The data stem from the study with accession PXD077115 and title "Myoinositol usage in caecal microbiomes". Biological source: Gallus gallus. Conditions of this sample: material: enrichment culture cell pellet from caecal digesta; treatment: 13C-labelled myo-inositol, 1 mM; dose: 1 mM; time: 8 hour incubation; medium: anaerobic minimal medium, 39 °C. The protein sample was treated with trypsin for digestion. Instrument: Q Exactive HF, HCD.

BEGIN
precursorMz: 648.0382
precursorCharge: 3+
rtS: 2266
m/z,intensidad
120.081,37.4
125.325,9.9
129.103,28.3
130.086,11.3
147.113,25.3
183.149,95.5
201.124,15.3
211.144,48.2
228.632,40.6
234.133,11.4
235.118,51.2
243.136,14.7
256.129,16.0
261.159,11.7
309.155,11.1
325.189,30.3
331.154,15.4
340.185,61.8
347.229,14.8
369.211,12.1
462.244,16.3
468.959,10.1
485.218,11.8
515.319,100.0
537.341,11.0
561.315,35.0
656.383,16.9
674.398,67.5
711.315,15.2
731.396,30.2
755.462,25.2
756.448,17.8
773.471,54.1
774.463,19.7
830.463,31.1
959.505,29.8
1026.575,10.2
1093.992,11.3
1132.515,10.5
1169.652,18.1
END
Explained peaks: y(1) +K 147.11 | y(3) +SI 347.23 | y(5) +PA 515.32 | y(7) +TD 731.40 | y(8) +V 830.46 | y(9) +E 959.51 | y(11) +PL 1169.65 | b(2) +HP 235.12 | b(4) +NL 462.24 | b(5) +V 561.32 | b(6) +I 674.40 | b(7) +V 773.47 | y(1)-H2O 129.10 | y(1)-NH3 130.09 | y(4)-NH3^2 201.12 | b(3)-H2O 331.15 | b(6)-H2O 656.38 | b(7)-H2O 755.46 | b(7)-NH3 756.45 | internal PL-CO 183.15 | internal PL 211.14 | internal LE 243.14 | internal PAS 256.13 | internal PNL 325.19 | internal PLE 340.19 | internal PASI 369.21 | internal PNLVI 537.34
Top hit: HPNLVIVPLEVTDPASIK - 0.99
Modified residues: none | Elemental formula: C89H148N22O26 | Monoisotopic mass: 1941.0935 Da | Matched intensity: 81% | Backbone bonds with an ion: 11 of 17 | Neutral mass: 1941.093 Da